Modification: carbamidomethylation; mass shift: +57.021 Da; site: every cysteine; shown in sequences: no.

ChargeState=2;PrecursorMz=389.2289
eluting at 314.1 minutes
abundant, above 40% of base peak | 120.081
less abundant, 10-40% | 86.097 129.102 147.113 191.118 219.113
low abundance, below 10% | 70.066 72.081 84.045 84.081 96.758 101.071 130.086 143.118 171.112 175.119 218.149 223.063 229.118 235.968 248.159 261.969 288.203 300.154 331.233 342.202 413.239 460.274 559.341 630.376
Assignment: FAVELAK
Confidence in the match: 99%
Could also be: none found
PTMs: none | Backbone bonds with an ion: 6 of 6 | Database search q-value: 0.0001 | Source protein: Glutamate dehydrogenase (TRIADDRAFT_36699, B3SB32) | Position in protein: 156-162 | Measured neutral mass: 776.443 Da | Stretches of unproven order: none
Matched peaks: 72.08 [imm(V)] | 84.05 [imm(E-H2O)] | 84.08 [imm(K-NH3)] | 86.10 [imm(L/I)] | 120.08 [imm(F)] | 129.10 [y1-H2O] | 130.09 [y1-NH3] | 143.12 [internal AV-CO] | 147.11 [y1] | 171.11 [internal AV] | 191.12 [a2] | 218.15 [y2] | 219.11 [b2] | 229.12 [internal VE] | 300.15 [internal AVE] | 331.23 [y3] | 342.20 [internal VEL] | 413.24 [internal AVEL] | 460.27 [y4] | 559.34 [y5] | 630.38 [y6]

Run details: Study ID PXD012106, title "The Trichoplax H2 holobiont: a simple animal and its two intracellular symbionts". The sample under study is from Trichoplax sp. H2. Sample conditions: material: whole animals. The peptides result from digestion with trypsin. These are HCD spectra acquired on Q Exactive.